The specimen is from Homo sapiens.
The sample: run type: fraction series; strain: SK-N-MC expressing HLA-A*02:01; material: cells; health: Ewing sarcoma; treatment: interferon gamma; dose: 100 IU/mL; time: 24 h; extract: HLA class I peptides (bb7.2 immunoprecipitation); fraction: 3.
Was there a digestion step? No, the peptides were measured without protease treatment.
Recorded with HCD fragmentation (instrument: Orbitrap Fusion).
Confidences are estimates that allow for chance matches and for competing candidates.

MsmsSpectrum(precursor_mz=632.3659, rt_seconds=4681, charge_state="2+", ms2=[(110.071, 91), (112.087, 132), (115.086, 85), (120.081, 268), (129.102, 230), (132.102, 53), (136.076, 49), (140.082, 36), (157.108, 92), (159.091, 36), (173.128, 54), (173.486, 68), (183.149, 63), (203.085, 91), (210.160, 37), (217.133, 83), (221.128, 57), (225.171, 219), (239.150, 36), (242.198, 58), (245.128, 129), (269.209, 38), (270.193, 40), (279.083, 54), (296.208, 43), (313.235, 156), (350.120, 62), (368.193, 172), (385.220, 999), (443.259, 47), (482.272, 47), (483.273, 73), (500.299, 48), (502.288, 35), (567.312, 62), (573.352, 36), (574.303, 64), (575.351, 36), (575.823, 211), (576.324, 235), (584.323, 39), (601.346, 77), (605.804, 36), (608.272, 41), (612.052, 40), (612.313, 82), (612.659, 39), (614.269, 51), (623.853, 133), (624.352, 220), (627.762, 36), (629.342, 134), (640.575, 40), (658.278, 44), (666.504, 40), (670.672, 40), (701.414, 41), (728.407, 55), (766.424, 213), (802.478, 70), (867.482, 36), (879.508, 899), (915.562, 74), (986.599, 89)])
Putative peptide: RIDPFVRTFL
Estimated probability: 0.99
Mods: none
Mass error: +2.9 ppm
Bond coverage: 6 of 9
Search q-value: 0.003
Protein match: Dolichyl-diphosphooligosaccharide--protein glycosyltransferase 48 kDa subunit (DDOST, P39656)
Protein positions: 359-368
Taxon: Homo sapiens
Observed mass: 1262.717 Da
Order not fixed by the main ion series: R1-I2, R7-F9
Fragment ions: y_1 at 132.10, y_7 at 879.51, b_2 at 270.19, b_3 at 385.22, b_4 at 482.27, b_5 at 629.34, b_6 at 728.41, b_3-NH3 at 368.19, b_5-NH3 at 612.31, b_7-NH3 at 867.48, a_2 at 242.20, a_5 at 601.35, prec-NH3 2+ at 623.85, internal PF-CO at 217.13, internal PF at 245.13, internal PFVR at 500.30, immonium R-NH3 at 112.09, immonium F at 120.08